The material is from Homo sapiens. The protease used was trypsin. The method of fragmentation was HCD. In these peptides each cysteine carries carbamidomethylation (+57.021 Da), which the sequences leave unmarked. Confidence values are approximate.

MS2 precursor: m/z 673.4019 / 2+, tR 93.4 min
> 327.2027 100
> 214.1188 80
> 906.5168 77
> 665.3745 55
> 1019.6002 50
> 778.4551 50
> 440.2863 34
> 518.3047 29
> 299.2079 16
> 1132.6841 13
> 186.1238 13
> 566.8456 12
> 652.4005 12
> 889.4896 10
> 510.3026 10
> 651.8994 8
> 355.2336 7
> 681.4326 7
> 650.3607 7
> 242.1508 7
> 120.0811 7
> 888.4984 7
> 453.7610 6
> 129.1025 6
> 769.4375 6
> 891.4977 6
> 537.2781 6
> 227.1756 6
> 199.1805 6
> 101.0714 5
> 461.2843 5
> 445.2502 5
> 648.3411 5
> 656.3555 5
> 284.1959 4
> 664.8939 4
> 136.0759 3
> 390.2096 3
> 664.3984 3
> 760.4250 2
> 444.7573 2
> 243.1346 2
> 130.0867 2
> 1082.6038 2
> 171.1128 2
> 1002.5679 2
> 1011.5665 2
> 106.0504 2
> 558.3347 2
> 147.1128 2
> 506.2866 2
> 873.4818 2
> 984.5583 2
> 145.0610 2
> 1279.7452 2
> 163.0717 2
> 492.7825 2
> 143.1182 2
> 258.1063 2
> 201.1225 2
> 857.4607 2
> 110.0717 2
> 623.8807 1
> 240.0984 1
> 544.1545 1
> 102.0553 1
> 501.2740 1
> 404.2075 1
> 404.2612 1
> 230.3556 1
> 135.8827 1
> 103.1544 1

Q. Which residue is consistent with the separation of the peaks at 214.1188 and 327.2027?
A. A residue mass of 113.0841, that of leucine or isoleucine (L/I), matches the observed gap of 113.0839.

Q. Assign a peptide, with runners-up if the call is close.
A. [+43.0058]-GILLQLFGGTRK
Match confidence: 0.99

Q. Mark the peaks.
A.
mz,ion
101.0714,imm Q
120.0811,imm F
129.1025,y1-18
130.0867,y1-17
147.1128,y1
186.1238,a2
199.1805,internal IL-28
214.1188,b2
227.1756,internal IL
242.1508,internal LQ
299.2079,a3
327.2027,b3
355.2336,internal LLQ
404.2612,y3
440.2863,b4
444.7573,y8-18^2
445.2502,y8-17^2
453.7610,y8^2
461.2843,y4
501.2740,y5-17
510.3026,y9^2
518.3047,y5
558.3347,y10-17^2
566.8456,y10^2
648.3411,y6-17
664.3984,prec-18^2
664.8939,prec-17^2
665.3745,y6
681.4326,b6
778.4551,y7
888.4984,y8-18
889.4896,y8-17
906.5168,y8
1002.5679,y9-17
1019.6002,y9
1132.6841,y10

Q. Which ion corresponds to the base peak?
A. The ion at m/z 327.2027 is b3, corresponding to the first 3 residues (GIL), charge 1+.

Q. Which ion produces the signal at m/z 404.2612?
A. m/z 404.2612 is labelled y3, which refers to the last 3 residues (TRK), charge 1+.

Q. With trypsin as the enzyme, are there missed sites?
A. 1 left uncut: after R11.

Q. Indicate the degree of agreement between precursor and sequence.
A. Since the calculated m/z is 673.4012, the error works out to +1.1 ppm.